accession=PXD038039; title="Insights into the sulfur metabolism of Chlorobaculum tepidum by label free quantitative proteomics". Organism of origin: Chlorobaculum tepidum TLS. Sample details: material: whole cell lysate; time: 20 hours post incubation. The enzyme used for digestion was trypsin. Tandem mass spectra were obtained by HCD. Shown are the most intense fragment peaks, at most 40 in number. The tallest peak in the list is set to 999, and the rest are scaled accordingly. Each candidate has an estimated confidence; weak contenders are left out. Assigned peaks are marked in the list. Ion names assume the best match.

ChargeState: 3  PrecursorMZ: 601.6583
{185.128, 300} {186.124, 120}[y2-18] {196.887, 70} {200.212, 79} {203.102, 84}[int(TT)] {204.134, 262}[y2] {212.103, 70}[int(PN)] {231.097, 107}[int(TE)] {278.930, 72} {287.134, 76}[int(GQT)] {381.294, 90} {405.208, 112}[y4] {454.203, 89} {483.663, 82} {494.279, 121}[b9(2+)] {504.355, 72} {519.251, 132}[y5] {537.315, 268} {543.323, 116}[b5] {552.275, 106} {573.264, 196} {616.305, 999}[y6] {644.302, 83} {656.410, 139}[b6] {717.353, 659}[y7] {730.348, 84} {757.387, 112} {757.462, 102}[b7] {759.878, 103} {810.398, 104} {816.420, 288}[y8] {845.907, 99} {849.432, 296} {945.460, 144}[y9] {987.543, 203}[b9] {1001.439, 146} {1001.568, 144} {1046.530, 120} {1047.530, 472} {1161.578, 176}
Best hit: KKGQTITTEVTPNNSGK (near certain)
Mods: none; Calculated monoisotopic mass: 1801.9534 Da; Precursor error: -0.2 ppm; Explained intensity: 53%; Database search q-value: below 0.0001; Observed mass: 1801.953 Da; Residues the ladder does not order: K1-T5, N14-S15, G16-K17